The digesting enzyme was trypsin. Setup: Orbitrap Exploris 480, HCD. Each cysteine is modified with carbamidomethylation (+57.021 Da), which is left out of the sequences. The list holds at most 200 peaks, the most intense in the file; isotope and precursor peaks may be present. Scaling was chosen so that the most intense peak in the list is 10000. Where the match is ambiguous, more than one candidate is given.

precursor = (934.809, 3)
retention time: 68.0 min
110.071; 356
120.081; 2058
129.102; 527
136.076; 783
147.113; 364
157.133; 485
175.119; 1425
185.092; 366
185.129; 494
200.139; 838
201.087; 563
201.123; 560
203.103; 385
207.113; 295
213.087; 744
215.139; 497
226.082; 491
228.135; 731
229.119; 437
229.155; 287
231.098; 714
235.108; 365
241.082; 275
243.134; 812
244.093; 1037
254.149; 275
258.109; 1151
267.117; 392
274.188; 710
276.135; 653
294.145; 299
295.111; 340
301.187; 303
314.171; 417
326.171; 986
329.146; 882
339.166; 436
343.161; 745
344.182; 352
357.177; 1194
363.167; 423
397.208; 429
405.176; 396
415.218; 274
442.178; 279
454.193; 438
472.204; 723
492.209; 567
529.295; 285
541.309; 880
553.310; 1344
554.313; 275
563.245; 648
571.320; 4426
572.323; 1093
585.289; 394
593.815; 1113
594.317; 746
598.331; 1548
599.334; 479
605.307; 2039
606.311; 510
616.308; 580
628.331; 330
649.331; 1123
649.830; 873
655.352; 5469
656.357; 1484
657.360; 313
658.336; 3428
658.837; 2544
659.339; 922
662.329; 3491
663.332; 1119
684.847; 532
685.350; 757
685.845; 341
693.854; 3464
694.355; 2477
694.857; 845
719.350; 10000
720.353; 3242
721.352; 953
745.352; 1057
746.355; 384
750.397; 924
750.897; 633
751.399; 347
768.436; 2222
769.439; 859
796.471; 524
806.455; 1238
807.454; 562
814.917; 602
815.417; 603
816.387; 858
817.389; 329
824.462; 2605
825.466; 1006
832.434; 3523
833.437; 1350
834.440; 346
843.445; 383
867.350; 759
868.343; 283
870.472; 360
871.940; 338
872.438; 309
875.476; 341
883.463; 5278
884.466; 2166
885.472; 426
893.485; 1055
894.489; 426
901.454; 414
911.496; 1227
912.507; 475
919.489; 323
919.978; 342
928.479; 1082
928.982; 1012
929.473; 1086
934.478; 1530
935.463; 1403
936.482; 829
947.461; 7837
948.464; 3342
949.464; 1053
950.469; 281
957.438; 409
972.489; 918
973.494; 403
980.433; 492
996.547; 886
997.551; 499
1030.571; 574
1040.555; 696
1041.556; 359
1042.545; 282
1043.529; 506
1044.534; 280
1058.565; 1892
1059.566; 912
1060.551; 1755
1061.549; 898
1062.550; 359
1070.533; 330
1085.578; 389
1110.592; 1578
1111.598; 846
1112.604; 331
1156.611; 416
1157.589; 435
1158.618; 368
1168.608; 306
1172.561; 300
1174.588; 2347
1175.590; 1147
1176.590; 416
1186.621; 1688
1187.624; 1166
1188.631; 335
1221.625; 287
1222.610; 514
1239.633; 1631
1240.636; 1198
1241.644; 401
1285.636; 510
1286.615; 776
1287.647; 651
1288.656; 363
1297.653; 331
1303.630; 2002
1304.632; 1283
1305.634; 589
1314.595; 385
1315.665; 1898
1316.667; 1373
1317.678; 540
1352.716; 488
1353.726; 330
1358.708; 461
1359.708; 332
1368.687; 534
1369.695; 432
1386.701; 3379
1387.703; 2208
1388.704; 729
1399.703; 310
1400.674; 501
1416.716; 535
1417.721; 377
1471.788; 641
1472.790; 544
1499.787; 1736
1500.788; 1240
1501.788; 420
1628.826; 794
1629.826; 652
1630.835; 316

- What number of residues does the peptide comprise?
  Peptide length = 26 residues.

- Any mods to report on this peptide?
  The answer is yes: oxidation on M24.

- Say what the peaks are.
  120.081 (imm(F)), 157.133 (int. IA-CO), 175.119 (y1), 185.092 (int. PS), 185.129 (int. IA), 200.139 (int. NI-CO), 201.087 (int. EA), 201.123 (int. ID-CO), 203.103 (a2), 207.113 (int. SF-CO), 213.087 (b2-H2O), 215.139 (int. TI), 226.082 (int. EN-H2O), 228.135 (int. NI), 229.119 (int. ID), 231.098 (b2), 235.108 (int. SF), 243.134 (int. IE), 244.093 (int. EN), 254.149 (int. PGV), 258.109 (int. QE), 274.188 (y2), 276.135 (int. FQ), 314.171 (int. EAI), 326.171 (b3-H2O), 329.146 (int. QEA), 339.166 (int. IEN-H2O), 343.161 (int. NID), 344.182 (b3), 357.177 (int. IEN), 363.167 (int. SFQ), 397.208 (b4-H2O), 405.176 (int. FQE), 415.218 (b4), 472.204 (int. ENID), 492.209 (int. SFQE), 541.309 (y5-CH4SO), 553.310 (b5-H2O), 554.313 (b5-H2O M+1), 571.320 (b5), 572.323 (b5 M+1), 593.815 (b11^2+), 594.317 (b11^2+ M+1), 598.331 (y6-CH4SO), 599.334 (y6-CH4SO M+1), 605.307 (y5), 606.311 (y5 M+1), 616.308 (int. PGVSFQ), 649.331 (b12-H2O^2+), 649.830 (b12-H2O^2+ M+1), 655.352 (y7-CH4SO), 656.357 (y7-CH4SO M+1), 657.360 (y7-CH4SO M+2), 658.336 (b12^2+), 658.837 (b12^2+ M+1), 659.339 (b12^2+ M+2), 662.329 (y6), 663.332 (y6 M+1), 684.847 (b13-H2O^2+), 685.350 (b13-H2O^2+ M+1), 693.854 (b13^2+), 694.355 (b13^2+ M+1), 694.857 (b13^2+ M+2), 719.350 (y7), 720.353 (y7 M+1), 721.352 (y7 M+2), 750.397 (b14^2+), 750.897 (b14^2+ M+1), 751.399 (b14^2+ M+2), 768.436 (y8-CH4SO), 769.439 (y8-CH4SO M+1), 796.471 (a8), 806.455 (b8-H2O), 807.454 (b8-H2O M+1), 814.917 (b15^2+), 815.417 (b15^2+ M+1), 824.462 (b8), 825.466 (b8 M+1), 832.434 (y8), 833.437 (y8 M+1), 834.440 (y8 M+2), 871.940 (b16^2+), 872.438 (b16^2+ M+1), 883.463 (y9-CH4SO), 884.466 (y9-CH4SO M+1), 885.472 (y9-CH4SO M+2), 893.485 (b9-H2O), 894.489 (b9-H2O M+1), 911.496 (b9), 912.507 (b9 M+1), 928.479 (b17^2+), 928.982 (b17^2+ M+1), 947.461 (y9), 948.464 (y9 M+1), 949.464 (y9 M+2), 950.469 (y9 M+3), 996.547 (y10-CH4SO), 997.551 (y10-CH4SO M+1), 1030.571 (a10), 1040.555 (b10-H2O), 1041.556 (b10-H2O M+1), 1042.545 (b19^2+), 1058.565 (b10), 1059.566 (b10 M+1), 1060.551 (y10), 1061.549 (y10 M+1), 1062.550 (y10 M+2), 1110.592 (y11-CH4SO), 1111.598 (y11-CH4SO M+1), 1112.604 (y11-CH4SO M+2), 1168.608 (b11-H2O), 1174.588 (y11), 1175.590 (y11 M+1), 1176.590 (y11 M+2), 1186.621 (b11), 1187.624 (b11 M+1), 1188.631 (b11 M+2), 1239.633 (y12-CH4SO), 1240.636 (y12-CH4SO M+1), 1241.644 (y12-CH4SO M+2), 1286.615 (y12-NH3), 1297.653 (b12-H2O), 1303.630 (y12), 1304.632 (y12 M+1), 1305.634 (y12 M+2), 1315.665 (b12), 1316.667 (b12 M+1), 1317.678 (b12 M+2), 1352.716 (y13-CH4SO), 1353.726 (y13-CH4SO M+1), 1358.708 (a13), 1359.708 (a13 M+1), 1368.687 (b13-H2O), 1369.695 (b13-H2O M+1), 1386.701 (b13), 1387.703 (b13 M+1), 1388.704 (b13 M+2), 1416.716 (y13), 1417.721 (y13 M+1), 1471.788 (a14), 1472.790 (a14 M+1), 1499.787 (b14), 1500.788 (b14 M+1), 1501.788 (b14 M+2), 1628.826 (b15), 1629.826 (b15 M+1), 1630.835 (b15 M+2)

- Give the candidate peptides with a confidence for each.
  ETIARPGVSFQEAIENIDIGGPSM[Oxidation]VR
Assignment confidence: firm